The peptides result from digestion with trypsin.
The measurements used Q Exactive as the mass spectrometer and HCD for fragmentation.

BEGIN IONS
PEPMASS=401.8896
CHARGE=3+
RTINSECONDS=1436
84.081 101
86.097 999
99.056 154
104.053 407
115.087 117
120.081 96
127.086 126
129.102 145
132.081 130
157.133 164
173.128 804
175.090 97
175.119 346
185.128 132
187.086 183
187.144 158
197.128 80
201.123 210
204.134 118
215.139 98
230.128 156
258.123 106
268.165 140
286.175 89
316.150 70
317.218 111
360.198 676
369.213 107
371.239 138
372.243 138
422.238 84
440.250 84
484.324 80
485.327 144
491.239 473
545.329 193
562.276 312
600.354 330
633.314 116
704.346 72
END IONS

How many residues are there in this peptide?
12 amino acid residues.

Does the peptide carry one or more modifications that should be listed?
Modifications to report: none.

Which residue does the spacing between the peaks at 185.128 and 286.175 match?
Delta = 101.047; match: threonine (T) (residue mass 101.048).

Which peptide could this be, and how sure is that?
#1 IATLTAAAMGQR [99%]

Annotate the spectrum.
y1	175.119
y3	360.198
y4	491.239
y5	562.276
y6	633.314
y7	704.346
b2	185.128
b3	286.175
b3-H2O	268.165
a2	157.133
int(TL-CO)	187.144
int(TL-H2O)	197.128
int(TL)	215.139
imm(L/I)	86.097
imm(M)	104.053

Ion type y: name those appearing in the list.
y1, y3, y4, y5, y6 and y7.

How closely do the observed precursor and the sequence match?
Calculation gives m/z 401.8887, hence an error of +2.3 ppm.

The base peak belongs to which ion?
Ion: imm(L/I). m/z: 86.097. Corresponds to the immonium ion of leucine or isoleucine.

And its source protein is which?
Glucose-1-phosphate cytidylyltransferase (rfbF, C7G9D9), residues 149 to 160.